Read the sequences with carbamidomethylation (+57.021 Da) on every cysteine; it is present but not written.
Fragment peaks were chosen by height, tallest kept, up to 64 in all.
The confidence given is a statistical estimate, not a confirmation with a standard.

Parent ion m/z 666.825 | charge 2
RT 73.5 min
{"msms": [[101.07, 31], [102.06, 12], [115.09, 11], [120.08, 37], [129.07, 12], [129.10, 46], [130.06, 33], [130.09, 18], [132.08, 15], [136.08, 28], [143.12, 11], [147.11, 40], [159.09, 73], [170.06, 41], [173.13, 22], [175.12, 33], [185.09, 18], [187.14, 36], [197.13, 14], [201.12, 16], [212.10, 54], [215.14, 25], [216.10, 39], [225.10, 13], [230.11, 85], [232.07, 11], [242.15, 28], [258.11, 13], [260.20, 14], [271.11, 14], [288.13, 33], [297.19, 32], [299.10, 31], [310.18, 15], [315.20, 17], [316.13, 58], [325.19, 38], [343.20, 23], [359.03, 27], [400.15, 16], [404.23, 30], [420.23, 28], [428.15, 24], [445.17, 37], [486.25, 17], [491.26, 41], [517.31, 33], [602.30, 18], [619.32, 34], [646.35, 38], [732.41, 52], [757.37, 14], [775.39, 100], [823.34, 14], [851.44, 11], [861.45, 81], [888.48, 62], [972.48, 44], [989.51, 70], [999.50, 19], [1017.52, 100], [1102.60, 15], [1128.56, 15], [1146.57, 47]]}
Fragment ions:
ion	m/z
y1 +R	175.12
y4 +SAA	404.23
y5 +L	517.31
y6 +E	646.35
y7 +E	775.39
y8 +I	888.48
y9 +E	1017.52
y10 +E	1146.57
b2 +WE	316.13
b3 +E	445.17
y9-H2O	999.50
y10-H2O	1128.56
a2	288.13
imm. E	102.06
imm. W	159.09
Top hit: WEEIEELSAAR (0.99)
Mods: none | Share of listed intensity explained: 33% | Bonds covered: 8 of 10 | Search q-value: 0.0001 | Precursor neutral mass: 1331.635 Da
Likely co-fragmented peptide: GATLQEIQACLK (2+), giving b2 129.07, y1 147.11, b3 230.11, y2 260.20, b4 343.20, y3 420.23, y4 491.26, y5 619.32, y6 732.41, y7 861.45, y8 989.51

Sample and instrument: The biological source of the sample is Marchantia polymorpha. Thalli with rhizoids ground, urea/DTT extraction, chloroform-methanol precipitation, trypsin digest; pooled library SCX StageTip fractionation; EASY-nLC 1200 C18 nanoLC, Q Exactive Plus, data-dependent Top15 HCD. Experimental condition: run type: fraction series; material: thallus with rhizoids; pooled conditions: Tak-1, Tak-2, Mpfer-1, Mpmri-1; extract: strong cation exchange fractionation; fraction: SCX fraction 7. Enzyme: trypsin. The mass spectrometer used was Q Exactive Plus, with HCD as the fragmentation method.